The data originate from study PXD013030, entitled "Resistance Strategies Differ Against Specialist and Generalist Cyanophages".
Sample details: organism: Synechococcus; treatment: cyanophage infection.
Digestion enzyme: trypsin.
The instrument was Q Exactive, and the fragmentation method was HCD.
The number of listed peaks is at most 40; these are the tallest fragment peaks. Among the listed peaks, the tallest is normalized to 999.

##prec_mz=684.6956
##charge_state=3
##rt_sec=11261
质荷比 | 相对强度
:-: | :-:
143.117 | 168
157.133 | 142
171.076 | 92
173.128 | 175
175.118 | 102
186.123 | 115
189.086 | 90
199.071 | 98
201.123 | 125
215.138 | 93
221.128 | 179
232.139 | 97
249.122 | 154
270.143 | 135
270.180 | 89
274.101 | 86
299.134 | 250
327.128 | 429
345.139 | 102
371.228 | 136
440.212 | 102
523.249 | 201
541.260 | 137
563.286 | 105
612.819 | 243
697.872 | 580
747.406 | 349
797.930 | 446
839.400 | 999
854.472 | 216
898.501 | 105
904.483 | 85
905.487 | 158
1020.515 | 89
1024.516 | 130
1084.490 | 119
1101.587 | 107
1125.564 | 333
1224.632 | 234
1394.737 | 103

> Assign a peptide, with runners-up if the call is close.
ESGALTVGIVTK[Carbamidomethyl]PFSFEGR, probability 90%

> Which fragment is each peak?
173.13: TV-CO internal
175.12: y1
189.09: a2
199.07: b2-H2O
201.12: TV internal
215.14: LT internal
232.14: y2
270.18: VGI internal
274.10: b3
327.13: b4-H2O
345.14: b4
371.23: LTVG internal
440.21: b5-H2O
541.26: b6-H2O
563.29: y9 2+
612.82: y10 2+
697.87: y12 2+
747.41: y13 2+
797.93: y14 2+
839.40: y7
854.47: y15 2+
1024.52: y8
1125.56: y9
1224.63: y10
1394.74: y12

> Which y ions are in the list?
y1, y2, y7, y8, y9, y10, y12, y13, y14 and y15.

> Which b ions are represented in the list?
b3 and b4.

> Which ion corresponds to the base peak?
At m/z 839.400 the ion is y7, which denotes the last 7 residues (PFSFEGR), charge 1+.